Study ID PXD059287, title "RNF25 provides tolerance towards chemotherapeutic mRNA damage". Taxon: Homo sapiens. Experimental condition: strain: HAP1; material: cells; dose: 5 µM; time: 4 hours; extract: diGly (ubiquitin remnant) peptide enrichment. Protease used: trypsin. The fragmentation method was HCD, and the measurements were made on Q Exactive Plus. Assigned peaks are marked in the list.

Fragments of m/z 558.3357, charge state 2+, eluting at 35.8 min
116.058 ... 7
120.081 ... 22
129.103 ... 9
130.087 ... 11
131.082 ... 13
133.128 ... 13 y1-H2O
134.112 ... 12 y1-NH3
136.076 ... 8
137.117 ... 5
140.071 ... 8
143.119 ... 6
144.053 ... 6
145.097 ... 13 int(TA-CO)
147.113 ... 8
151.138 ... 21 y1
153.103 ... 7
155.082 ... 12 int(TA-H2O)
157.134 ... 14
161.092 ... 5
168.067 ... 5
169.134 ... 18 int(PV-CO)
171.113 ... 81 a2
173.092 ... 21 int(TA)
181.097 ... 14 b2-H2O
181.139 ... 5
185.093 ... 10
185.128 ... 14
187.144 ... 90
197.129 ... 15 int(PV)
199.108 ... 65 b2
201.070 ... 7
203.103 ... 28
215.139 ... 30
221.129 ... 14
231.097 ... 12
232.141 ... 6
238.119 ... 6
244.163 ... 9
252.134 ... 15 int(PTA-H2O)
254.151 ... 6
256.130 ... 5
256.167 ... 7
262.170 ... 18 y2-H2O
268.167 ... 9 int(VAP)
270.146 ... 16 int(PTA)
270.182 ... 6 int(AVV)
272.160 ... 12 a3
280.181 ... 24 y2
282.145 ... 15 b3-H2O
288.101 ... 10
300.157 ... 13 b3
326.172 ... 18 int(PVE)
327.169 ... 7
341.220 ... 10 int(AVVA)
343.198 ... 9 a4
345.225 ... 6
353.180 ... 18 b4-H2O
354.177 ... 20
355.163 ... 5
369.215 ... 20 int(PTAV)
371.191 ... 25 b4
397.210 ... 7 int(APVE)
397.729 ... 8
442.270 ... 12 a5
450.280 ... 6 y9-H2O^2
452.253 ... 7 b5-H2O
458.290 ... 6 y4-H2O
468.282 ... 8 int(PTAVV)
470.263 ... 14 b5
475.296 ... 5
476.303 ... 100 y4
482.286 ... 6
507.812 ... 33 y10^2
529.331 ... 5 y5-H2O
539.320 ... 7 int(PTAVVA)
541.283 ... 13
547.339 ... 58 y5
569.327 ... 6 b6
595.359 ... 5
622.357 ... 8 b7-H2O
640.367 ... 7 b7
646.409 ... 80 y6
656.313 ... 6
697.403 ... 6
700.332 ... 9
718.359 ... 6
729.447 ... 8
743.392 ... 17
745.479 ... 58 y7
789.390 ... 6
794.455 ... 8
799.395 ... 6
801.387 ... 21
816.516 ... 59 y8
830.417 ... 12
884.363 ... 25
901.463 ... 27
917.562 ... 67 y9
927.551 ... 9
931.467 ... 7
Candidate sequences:
- TPTAVVAPVEK[Label:2H(4)] | secure, 99%
Theoretical neutral mass: 1114.6536 Da
Precursor mass error: +2.9 ppm
Taxon: Homo sapiens
Observed mass: 1114.657 Da